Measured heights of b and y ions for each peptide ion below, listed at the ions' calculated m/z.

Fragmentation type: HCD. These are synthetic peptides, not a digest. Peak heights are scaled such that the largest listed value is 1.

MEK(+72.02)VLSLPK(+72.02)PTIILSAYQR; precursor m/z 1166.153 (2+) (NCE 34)
• 175.119 / 0.14 = y1
• 261.090 / 0.03 = b2
• 461.206 / 0.46 = b3
• 560.275 / 0.08 = b4
• 624.310 / 0.05 = y5
• 673.359 / 0.03 = b5
• 737.394 / 0.04 = y6
• 850.478 / 0.03 = y7
• 1161.663 / 0.24 = y10
• 1361.779 / 0.04 = y11
• 1458.832 / 1.00 = y12
• 1571.916 / 0.09 = y13
• 1658.948 / 0.15 = y14
• 1772.032 / 0.08 = y15

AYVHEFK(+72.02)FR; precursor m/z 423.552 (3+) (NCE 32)
• 161.597 / 0.01 = y2 2+
• 175.119 / 0.15 = y1
• 235.108 / 0.07 = b2
• 261.655 / 0.01 = y3 2+
• 322.187 / 0.11 = y2
• 334.176 / 0.01 = b3
• 468.240 / 1.00 = y6 2+
• 471.235 / 0.01 = b4
• 474.235 / 0.01 = b7 2+
• 517.775 / 0.36 = y7 2+
• 522.303 / 0.12 = y3
• 599.306 / 0.16 = y8 2+
• 669.372 / 0.25 = y4
• 747.346 / 0.01 = b6
• 798.414 / 0.59 = y5
• 935.473 / 0.13 = y6
• 1034.542 / 0.01 = y7

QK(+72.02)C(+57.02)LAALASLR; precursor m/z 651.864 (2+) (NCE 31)
• 175.119 / 0.20 = y1
• 288.203 / 0.06 = y2
• 329.182 / 0.38 = b2
• 375.235 / 0.23 = y3
• 446.272 / 0.44 = y4
• 559.356 / 0.38 = y5
• 602.297 / 0.01 = b4
• 630.393 / 0.75 = y6
• 673.334 / 0.01 = b5
• 701.430 / 1.00 = y7
• 744.371 / 0.01 = b6
• 814.515 / 0.55 = y8
• 857.455 / 0.01 = b7